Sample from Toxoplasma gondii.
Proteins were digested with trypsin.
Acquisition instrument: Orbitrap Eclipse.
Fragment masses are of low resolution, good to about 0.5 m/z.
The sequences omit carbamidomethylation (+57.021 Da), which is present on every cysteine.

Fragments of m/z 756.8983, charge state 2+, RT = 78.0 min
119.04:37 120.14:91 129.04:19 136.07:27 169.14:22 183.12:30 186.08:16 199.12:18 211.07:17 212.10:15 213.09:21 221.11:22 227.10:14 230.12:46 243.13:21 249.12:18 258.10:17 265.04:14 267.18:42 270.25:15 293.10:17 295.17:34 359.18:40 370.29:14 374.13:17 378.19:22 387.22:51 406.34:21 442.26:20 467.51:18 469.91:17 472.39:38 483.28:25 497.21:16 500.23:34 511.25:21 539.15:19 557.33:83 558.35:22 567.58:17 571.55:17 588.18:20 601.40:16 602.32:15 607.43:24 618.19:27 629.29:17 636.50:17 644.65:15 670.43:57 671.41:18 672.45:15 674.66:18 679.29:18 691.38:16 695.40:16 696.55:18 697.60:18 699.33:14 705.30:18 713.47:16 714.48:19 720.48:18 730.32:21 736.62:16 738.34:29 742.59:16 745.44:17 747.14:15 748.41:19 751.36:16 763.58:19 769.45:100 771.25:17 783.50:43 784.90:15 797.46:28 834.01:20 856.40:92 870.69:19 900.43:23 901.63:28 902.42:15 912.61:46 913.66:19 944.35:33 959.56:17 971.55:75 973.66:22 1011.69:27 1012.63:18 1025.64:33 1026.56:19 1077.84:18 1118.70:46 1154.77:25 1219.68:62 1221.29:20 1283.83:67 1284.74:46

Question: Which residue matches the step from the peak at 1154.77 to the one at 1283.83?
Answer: The spacing of 129.06 matches glutamate (E), whose residue mass is 129.04.

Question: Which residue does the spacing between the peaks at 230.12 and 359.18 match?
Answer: Delta = 129.06; match: glutamate (E) (residue mass 129.04).

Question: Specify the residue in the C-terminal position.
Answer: D, that is, aspartate.

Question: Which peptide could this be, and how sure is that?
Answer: TQEELELLGLPRD (high)

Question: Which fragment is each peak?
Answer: b2-NH3 213.09, b2 230.12, b3 359.18, y3 387.22, y4-NH3 483.28, y4 500.23, y5 557.33, y5 13C 558.35, b5 601.40, y6 670.43, y6 13C 671.41, b6 730.32, y7 783.50, y8 912.61, y8 13C 913.66, y9 1025.64, y9 13C 1026.56, y10 1154.77, y11 1283.83, y11 13C 1284.74

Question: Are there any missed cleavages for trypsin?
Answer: Yes, 1: after R12.

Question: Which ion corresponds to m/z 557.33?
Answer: For m/z 557.33, the assignment is y5: the last 5 residues (GLPRD), charge 1+.

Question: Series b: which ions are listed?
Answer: b2, b3, b5 and b6.